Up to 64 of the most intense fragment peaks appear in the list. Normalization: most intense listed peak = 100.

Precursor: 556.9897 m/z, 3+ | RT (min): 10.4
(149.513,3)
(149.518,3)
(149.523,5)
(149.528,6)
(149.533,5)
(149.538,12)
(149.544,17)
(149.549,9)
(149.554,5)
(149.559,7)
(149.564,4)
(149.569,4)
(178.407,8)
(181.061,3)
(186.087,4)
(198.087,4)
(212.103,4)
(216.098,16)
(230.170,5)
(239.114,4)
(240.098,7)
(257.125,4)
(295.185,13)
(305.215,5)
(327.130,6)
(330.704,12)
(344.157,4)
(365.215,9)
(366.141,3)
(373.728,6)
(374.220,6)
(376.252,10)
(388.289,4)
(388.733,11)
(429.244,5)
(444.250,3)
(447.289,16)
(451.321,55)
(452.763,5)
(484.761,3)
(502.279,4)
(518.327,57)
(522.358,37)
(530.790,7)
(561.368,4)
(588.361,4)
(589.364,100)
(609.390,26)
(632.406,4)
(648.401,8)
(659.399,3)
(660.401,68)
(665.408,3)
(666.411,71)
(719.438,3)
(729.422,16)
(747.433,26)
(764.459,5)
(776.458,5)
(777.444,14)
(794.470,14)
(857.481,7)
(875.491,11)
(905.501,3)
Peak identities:
- y1 +K(+304.21), 451.321
- y2 +A, 522.358
- y3 +S, 609.390
- y4 +G, 666.411
- y5 +Q, 794.470
- b1 +(+304.21)-A, 376.252
- b2 +A, 447.289
- b3 +A, 518.327
- b4 +A, 589.364
- b5 +A, 660.401
- b6 +S, 747.433
- b7 +Q, 875.491
- y4-H2O, 648.401
- y5-H2O, 776.458
- y5-NH3, 777.444
- y5-H2O^2+, 388.733
- y6-NH3, 905.501
- y6-H2O^2+, 452.763
- b6-H2O, 729.422
- b7-H2O, 857.481
- a4, 561.368
- a5, 632.406
- a6, 719.438
- int(QG), 186.087
- int(SQ-H2O), 198.087
- int(SQ), 216.098
- int(QQ), 257.125
- int(SQQ), 344.157
- cleaved tag, 305.215
Proposed sequence: (+304.21)-AAAAASQQGSAK(+304.21)
Posterior probability: 99%
Next best: none
PTMs: a TMTpro tag on the N-terminus and a TMTpro tag on K12; Chemical formula: C58[13C]14H123N17[15N]4O23; Calculated mass: 1667.9452 Da; Cleavages seen: 11 of 11; Peptide ends: one end was not made by the enzyme; Order not shown by the fragments: none

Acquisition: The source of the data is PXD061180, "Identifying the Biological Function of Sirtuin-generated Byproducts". The sample under study is from Homo sapiens. Experimental condition: strain: HCT116; material: cell lysate; extract: soluble fraction after 48-58 °C heat gradient; multiplexed treatments: water control, O-acetyl-ADP-ribose, ADP-ribose, nicotinamide, NAD, AMP (1 mM each). Cleavage enzyme: trypsin. The fragmentation method was HCD, and the measurements were made on Orbitrap Fusion Lumos.